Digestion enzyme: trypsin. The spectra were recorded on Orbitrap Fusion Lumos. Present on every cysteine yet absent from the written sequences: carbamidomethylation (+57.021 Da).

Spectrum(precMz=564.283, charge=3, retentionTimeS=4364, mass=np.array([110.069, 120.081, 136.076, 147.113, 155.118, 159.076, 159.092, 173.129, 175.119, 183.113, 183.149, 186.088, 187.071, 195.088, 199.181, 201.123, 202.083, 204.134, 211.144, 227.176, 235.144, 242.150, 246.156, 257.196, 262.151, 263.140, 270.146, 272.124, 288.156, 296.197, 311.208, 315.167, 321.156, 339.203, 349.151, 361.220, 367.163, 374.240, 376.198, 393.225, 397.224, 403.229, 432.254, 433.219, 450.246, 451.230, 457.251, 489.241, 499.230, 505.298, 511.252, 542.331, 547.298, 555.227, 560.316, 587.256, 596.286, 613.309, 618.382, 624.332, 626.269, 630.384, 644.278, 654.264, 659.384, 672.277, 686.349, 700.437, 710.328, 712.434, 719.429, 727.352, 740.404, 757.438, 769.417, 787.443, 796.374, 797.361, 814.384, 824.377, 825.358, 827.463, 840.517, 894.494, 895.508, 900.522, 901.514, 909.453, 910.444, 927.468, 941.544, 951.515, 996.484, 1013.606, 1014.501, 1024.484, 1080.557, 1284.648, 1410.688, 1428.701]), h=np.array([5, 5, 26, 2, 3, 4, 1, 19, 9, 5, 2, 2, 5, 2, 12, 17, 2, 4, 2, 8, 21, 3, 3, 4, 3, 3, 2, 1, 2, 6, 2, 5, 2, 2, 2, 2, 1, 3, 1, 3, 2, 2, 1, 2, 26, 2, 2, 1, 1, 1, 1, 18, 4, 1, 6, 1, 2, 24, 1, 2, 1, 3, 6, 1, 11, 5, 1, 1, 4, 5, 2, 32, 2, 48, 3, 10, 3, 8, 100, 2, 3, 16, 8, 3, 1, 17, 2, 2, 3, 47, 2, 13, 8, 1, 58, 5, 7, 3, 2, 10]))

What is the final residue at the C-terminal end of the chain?
That is arginine (R).

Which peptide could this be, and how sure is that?
YVGSGFEGHPLWVSR (99%)

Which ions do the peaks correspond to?
m/z 175.119: y1
m/z 262.151: y2
m/z 361.220: y3
m/z 547.298: y4
m/z 757.438: y6
m/z 894.494: y7
m/z 951.515: y8
m/z 1080.557: y9
m/z 1284.648: y11
m/z 686.349: y12^2+
m/z 1428.701: y13
m/z 263.140: b2
m/z 740.404: y6-NH3
m/z 1410.688: y13-H2O
m/z 235.144: a2
m/z 202.083: GSG internal
m/z 349.151: GSGF internal
m/z 397.224: PLW internal
m/z 120.081: immonium F
m/z 136.076: immonium Y
m/z 159.092: immonium W
Probably co-isolated: LSLSNYGFAR/2 at m/z 564.30, with b2 201.123, y2 246.156, y3 393.225, y4 450.246, y5 613.309, y6 727.352, y7 814.384, y8 927.468, y9 1014.501